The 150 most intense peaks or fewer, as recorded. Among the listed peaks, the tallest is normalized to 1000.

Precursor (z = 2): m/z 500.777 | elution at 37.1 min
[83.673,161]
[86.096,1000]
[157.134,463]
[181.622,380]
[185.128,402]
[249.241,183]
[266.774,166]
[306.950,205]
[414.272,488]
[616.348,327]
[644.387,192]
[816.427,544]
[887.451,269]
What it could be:
- IAAEMAPVAK (fairly high)
Calculated mass: 999.5423 Da
Cleavages seen: 3 of 9
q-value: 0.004
Identified fragments:
ion	m/z
L/I immonium	86.10
a_2	157.13
b_2	185.13
y_4	414.27
y_6	616.35
y_8	816.43

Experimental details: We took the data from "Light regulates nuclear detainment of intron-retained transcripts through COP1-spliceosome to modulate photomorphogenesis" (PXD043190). The sample was obtained from Arabidopsis thaliana. Conditions of this sample: genotype: DCS2 overexpression (YFP tag); treatment: immunoprecipitation bait DCS2 (YFP tag). Digest: trypsin. MS2 spectra: HCD, acquired on Orbitrap Fusion.